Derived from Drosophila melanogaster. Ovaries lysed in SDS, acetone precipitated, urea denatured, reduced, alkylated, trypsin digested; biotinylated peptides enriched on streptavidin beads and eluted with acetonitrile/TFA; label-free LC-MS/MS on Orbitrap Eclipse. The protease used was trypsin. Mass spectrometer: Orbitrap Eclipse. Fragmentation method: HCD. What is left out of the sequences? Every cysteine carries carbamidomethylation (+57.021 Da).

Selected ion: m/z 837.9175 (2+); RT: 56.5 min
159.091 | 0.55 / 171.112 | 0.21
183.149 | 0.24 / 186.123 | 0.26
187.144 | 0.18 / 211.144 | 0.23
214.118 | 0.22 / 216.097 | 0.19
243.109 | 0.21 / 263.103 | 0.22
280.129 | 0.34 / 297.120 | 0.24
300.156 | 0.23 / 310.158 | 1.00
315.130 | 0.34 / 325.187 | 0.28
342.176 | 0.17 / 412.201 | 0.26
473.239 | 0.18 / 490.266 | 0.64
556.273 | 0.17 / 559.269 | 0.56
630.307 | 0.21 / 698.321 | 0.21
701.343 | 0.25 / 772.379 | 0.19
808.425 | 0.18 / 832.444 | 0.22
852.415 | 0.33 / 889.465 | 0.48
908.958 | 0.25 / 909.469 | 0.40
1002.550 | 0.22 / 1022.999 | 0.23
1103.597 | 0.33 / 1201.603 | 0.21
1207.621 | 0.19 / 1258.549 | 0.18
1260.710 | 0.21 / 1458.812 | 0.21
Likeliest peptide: EANVAAAFGK(bio)PINF
Estimated probability: 40%
Neutral mass: 1673.820 Da
Peak annotations: y2-NH3+ at 263.103 | y2+ at 280.129 | b3-H2O+ at 297.120 | b3+ at 315.130 | y4-NH3+ at 473.239 | y4+ at 490.266 | b6+ at 556.273